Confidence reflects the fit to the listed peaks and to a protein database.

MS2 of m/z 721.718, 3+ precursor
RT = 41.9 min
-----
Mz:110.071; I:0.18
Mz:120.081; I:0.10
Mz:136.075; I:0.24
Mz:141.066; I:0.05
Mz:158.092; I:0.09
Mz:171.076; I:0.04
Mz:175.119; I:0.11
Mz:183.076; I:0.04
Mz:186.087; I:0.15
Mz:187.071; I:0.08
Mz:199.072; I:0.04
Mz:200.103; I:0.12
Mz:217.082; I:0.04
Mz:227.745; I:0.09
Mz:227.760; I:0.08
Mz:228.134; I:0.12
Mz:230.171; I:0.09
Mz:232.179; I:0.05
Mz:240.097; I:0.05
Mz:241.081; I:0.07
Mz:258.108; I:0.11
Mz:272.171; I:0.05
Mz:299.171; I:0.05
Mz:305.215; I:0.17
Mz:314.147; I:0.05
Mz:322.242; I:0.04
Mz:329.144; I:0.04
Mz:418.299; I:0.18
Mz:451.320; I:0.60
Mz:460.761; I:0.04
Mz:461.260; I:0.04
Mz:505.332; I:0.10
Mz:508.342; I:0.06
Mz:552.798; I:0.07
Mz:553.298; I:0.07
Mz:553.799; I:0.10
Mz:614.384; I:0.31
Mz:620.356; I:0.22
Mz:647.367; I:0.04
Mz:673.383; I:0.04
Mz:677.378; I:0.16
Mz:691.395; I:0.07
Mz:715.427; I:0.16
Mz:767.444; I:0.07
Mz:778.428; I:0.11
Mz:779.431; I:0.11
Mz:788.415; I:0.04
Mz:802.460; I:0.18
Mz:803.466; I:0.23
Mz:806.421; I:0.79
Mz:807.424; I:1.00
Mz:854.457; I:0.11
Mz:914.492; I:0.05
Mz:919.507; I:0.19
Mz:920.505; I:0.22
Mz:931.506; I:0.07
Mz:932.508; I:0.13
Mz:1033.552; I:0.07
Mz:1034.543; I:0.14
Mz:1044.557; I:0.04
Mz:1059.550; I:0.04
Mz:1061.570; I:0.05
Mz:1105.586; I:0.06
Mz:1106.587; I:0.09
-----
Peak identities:
ion	m/z
Y immonium	136.08
int. NA-CO	158.09
int. NA	186.09
int. GE	187.07
int. ES-H2O	199.07
int. AQ	200.10
int. ES	217.08
int. IN	228.13
int. QE-H2O	240.10
int. QE	258.11
int. INA	299.17
intact tag	305.22
int. NAQ	314.15
int. AQE	329.14
b1	418.30
y1	451.32
b2	505.33
y2	614.38
b3	620.36
b4	677.38
y3	715.43
a5	778.43
b5-H2O	788.42
y4	802.46
b5	806.42
b6	919.51
b6 isotope	920.51
y5	931.51
b7	1033.55
Match: (+304.21)-LSDGEINAQESTYK(+304.21)
Assignment confidence: secure
Molecular formula: C81[13C]14H153N19[15N]4O33 | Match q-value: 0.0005 | From protein: Glutamine and serine-rich protein 1 (QSER1, Q2KHR3) | Position in protein: 585-598

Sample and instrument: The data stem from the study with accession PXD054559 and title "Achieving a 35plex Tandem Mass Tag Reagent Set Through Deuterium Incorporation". The biological material was derived from Homo sapiens. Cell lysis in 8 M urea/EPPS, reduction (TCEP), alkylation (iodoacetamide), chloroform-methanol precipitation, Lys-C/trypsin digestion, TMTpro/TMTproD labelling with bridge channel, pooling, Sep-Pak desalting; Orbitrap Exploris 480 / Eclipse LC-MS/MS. Conditions of this sample: material: cells. The protease used was trypsin. Peptide fragmentation: HCD.